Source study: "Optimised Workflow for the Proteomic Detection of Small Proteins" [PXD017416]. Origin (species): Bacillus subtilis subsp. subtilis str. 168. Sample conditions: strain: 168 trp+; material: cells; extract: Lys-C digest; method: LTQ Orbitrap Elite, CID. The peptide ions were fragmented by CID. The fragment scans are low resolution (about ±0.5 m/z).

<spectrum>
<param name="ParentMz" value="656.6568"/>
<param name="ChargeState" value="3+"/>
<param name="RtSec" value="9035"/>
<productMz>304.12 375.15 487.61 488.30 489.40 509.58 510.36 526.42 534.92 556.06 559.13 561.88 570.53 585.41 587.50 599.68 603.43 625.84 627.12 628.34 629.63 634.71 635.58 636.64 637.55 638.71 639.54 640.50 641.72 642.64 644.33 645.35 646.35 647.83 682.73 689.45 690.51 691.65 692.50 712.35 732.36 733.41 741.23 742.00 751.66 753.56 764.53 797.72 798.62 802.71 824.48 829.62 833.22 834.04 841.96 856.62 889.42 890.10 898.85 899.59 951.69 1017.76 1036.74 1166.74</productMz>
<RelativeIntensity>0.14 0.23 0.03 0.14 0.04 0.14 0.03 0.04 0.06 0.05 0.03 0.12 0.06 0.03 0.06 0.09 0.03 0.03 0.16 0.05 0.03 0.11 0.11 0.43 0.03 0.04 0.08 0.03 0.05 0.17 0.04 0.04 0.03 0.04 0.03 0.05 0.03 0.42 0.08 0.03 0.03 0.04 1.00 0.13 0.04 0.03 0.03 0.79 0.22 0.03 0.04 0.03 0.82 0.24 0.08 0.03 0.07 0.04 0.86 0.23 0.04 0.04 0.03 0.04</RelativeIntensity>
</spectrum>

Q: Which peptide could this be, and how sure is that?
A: (+43.01)-EMALVEIAHELFEEHK
How sure: 0.90

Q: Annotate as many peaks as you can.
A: 304.12 b2 | 375.15 b3 | 488.30 b4 | 489.40 b4+i | 534.92 y8²⁺ | 570.53 y9²⁺ | 587.50 b5 | 599.68 y15³⁺ | 627.12 y10²⁺ | 689.45 y5 | 691.65 y11²⁺ | 741.23 y12²⁺ | 797.72 y13²⁺ | 829.62 b7 | 833.22 y14²⁺ | 898.85 y15²⁺ | 1166.74 b10

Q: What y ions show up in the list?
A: y5, y8, y9, y10, y11, y12, y13, y14 and y15.